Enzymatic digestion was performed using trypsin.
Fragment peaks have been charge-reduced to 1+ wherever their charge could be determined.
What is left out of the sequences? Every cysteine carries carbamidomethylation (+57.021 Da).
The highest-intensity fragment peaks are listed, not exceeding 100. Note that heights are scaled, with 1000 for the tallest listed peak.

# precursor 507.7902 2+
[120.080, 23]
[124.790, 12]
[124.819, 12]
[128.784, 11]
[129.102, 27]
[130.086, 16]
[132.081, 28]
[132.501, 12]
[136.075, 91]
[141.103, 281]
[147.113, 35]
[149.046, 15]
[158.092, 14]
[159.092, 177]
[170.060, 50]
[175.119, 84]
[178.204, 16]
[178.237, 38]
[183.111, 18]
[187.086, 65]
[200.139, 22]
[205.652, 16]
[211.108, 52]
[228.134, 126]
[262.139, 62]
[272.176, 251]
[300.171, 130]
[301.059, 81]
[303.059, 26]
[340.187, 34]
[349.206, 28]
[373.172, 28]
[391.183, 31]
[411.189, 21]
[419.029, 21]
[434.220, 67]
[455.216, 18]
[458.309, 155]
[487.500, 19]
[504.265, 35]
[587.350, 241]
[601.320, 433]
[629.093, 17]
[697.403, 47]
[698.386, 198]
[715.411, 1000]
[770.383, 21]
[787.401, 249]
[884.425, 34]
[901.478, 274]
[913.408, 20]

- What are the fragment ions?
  {"158.092": "y1-NH3", "159.092": "imm(W)", "175.119": "y1", "272.176": "a2", "300.171": "b2", "349.206": "y6-H2O++", "458.309": "y4", "587.350": "y5", "697.403": "y6-H2O", "698.386": "y6-NH3", "715.411": "y6"}

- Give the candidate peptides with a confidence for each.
  LWQEGLLR - 0.98

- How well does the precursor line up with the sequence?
  Calculated m/z: 507.7902; error: 0.0 ppm.

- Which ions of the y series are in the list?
  y1, y4, y5 and y6.

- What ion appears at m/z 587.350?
  m/z 587.350 is identified as y5, representing the last 5 residues (EGLLR), charge 1+.